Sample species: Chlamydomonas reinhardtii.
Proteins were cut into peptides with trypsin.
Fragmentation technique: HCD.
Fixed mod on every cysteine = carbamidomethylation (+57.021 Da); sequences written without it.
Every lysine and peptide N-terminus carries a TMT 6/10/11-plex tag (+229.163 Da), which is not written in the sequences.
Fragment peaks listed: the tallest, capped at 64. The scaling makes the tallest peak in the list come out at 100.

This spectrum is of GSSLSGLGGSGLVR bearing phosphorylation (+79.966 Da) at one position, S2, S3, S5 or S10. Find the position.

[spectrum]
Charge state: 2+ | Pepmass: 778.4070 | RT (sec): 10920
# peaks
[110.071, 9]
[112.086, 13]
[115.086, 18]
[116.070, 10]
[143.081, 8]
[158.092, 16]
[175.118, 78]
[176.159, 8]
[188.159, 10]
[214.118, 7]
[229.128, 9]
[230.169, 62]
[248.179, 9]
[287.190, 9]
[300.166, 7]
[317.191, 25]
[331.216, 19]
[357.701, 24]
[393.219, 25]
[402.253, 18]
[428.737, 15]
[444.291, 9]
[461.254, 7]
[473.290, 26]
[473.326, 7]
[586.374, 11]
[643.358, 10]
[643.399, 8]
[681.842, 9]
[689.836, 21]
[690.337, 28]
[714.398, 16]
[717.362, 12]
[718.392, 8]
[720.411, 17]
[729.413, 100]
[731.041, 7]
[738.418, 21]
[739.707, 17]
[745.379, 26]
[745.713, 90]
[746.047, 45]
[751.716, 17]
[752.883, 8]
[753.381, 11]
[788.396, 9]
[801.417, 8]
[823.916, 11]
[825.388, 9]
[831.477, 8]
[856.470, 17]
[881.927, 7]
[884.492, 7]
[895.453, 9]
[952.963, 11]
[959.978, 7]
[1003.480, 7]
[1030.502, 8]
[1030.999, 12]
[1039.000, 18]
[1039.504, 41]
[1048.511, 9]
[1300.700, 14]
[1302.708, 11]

The modification is placed on S10, which gives GSSLSGLGGS[+79.9663]GLVR. Take b(6) at 718.392 and b(7) at 831.477: this evidence fits S10 and not S5. Modification at S10 explains b(3) at 461.254, b(6) at 718.392 and b(7) at 831.477; modification at S3 does not. Evidence: b(3) at 461.254, b(6) at 718.392 and b(7) at 831.477. Fits S10. Does not fit S2.

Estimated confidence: 0.95
Assignments:
* 112.086 = immonium R-17
* 158.092 = y(1)-17
* 175.118 = y(1)
* 230.169 = whole tag
* 287.190 = b(1)
* 444.291 = y(4)
* 461.254 = b(3)
* 643.358 = b(5)-18
* 718.392 = b(6)
* 729.413 = precursor-98^2
* 831.477 = b(7)
* 884.492 = y(10)-98